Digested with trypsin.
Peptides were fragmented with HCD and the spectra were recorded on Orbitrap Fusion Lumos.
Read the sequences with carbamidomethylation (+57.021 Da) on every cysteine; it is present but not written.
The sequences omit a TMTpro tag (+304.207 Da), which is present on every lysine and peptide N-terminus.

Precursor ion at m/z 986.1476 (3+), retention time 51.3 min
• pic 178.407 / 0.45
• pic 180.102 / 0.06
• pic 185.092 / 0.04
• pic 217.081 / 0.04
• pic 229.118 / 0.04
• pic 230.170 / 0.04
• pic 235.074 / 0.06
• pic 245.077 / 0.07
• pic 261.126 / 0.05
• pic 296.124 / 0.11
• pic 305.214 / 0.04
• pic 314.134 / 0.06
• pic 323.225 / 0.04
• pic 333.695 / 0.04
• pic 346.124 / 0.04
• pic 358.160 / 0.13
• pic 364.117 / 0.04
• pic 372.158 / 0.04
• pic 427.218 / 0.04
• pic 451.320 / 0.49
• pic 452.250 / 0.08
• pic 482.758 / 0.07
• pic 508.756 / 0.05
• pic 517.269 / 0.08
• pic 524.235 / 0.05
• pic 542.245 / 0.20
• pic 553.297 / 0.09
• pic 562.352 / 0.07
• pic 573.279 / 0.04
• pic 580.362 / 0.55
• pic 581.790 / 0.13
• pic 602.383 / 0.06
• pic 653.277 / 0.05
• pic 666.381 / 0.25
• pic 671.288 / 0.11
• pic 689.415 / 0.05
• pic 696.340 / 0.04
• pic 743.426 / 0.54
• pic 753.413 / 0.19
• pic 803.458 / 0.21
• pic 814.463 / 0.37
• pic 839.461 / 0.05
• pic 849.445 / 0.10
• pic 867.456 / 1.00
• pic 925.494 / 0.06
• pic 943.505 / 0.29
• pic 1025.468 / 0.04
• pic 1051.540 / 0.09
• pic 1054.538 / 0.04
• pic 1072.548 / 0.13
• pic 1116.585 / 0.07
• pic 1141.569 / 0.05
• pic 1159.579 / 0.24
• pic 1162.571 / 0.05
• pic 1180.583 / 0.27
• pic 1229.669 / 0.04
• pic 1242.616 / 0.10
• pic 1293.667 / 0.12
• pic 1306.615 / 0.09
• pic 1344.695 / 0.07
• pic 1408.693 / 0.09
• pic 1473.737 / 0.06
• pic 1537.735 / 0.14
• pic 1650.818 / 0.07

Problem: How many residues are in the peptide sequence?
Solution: Peptide length = 20 residues.

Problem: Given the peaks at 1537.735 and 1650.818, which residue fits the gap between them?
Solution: That is a gap of 113.083, so it matches leucine or isoleucine (L/I) (residue mass 113.084).

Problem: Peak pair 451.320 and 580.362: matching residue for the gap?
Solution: Taking the difference yields 129.042, in agreement with glutamate (E), residue mass 129.043.

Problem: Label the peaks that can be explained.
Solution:
| m/z | ion |
|---|---|
| 185.092 | int. PS |
| 217.081 | int. SE |
| 229.118 | int. LD |
| 235.074 | int. M[Oxidation]S |
| 245.077 | int. DE |
| 261.126 | int. LM[Oxidation] |
| 296.124 | int. PSE-18 |
| 305.214 | intact tag |
| 314.134 | int. PSE |
| 346.124 | int. SEE |
| 358.160 | int. ELD |
| 364.117 | int. M[Oxidation]SE |
| 427.218 | int. PSEL |
| 451.320 | y1 |
| 452.250 | b1 |
| 542.245 | int. PSELD |
| 553.297 | b2 |
| 562.352 | y2-18 |
| 580.362 | y2 |
| 602.383 | b3-64 |
| 666.381 | b3 |
| 671.288 | int. PSELDE |
| 689.415 | b4-64 |
| 743.426 | y3 |
| 753.413 | b4 |
| 803.458 | b5-64 |
| 814.463 | y4 |
| 839.461 | a5 |
| 849.445 | b5-18 |
| 867.456 | b5 |
| 925.494 | y5-18 |
| 943.505 | y5 |
| 1051.540 | b7 |
| 1054.538 | y6-18 |
| 1072.548 | y6 |
| 1116.585 | b8-64 |
| 1141.569 | y7-18 |
| 1159.579 | y7 |
| 1162.571 | b8-18 |
| 1180.583 | b8 |
| 1229.669 | b9-64 |
| 1242.616 | y8-64 |
| 1293.667 | b9 |
| 1306.615 | y8 |
| 1344.695 | b10-64 |
| 1408.693 | b10 |
| 1473.737 | b11-64 |
| 1537.735 | b11 |
| 1650.818 | b12 |

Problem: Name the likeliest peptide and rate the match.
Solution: M[Oxidation]TLSNPSELDELM[Oxidation]SEEAYEK, probability 0.99

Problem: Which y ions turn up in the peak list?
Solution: y1, y2, y3, y4, y5, y6, y7 and y8.

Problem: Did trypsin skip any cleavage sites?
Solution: None were missed.

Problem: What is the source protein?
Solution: Glycine cleavage system H protein, mitochondrial (GCSH, P23434), residues 147 to 166.